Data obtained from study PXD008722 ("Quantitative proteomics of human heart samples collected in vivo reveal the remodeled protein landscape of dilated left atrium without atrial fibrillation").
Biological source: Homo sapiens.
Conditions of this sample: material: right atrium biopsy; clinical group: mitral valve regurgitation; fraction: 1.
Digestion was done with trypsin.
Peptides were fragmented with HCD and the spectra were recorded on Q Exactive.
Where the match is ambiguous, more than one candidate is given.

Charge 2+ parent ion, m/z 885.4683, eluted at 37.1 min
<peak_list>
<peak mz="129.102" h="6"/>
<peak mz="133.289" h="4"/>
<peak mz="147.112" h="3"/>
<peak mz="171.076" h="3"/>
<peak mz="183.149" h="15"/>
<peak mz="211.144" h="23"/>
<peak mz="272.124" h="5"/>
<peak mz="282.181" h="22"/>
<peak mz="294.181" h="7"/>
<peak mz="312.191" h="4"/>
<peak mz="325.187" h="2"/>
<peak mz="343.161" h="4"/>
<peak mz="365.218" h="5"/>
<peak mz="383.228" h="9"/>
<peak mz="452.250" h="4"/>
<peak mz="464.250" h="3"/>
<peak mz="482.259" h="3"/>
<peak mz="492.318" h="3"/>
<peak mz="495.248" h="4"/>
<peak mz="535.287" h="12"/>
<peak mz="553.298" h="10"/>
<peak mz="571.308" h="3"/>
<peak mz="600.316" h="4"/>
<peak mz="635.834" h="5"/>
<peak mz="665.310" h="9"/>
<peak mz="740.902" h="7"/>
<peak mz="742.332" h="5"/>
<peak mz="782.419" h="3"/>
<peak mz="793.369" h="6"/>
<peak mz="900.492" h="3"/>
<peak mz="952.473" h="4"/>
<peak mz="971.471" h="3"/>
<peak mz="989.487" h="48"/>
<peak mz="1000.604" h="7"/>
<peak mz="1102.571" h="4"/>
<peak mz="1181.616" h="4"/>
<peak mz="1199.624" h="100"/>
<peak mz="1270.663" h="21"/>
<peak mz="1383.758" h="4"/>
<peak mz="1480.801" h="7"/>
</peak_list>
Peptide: TSTPLAPLPVQSQSDTK
Match confidence: 0.99
Formula: C76H128N20O28
Cleavages seen: 9 of 16
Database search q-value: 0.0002
Protein's organism: Homo sapiens
Assignments:
129.10 → y1-H2O
147.11 → y1
171.08 → b2-H2O
183.15 → internal-PL-CO
211.14 → internal-PL
272.12 → b3-H2O
282.18 → internal-PLA
294.18 → internal-TPL-H2O
312.19 → internal-TPL
325.19 → internal-PVQ
383.23 → internal-TPLA
482.26 → b5-H2O
492.32 → internal-PLAPL
495.25 → y9++
553.30 → b6-H2O
571.31 → b6
600.32 → y11++
635.83 → y12++
665.31 → y6
740.90 → y14++
782.42 → y15-H2O++
793.37 → y7
971.47 → y9-H2O
989.49 → y9
1102.57 → y10
1181.62 → y11-H2O
1199.62 → y11
1270.66 → y12
1383.76 → y13
1480.80 → y14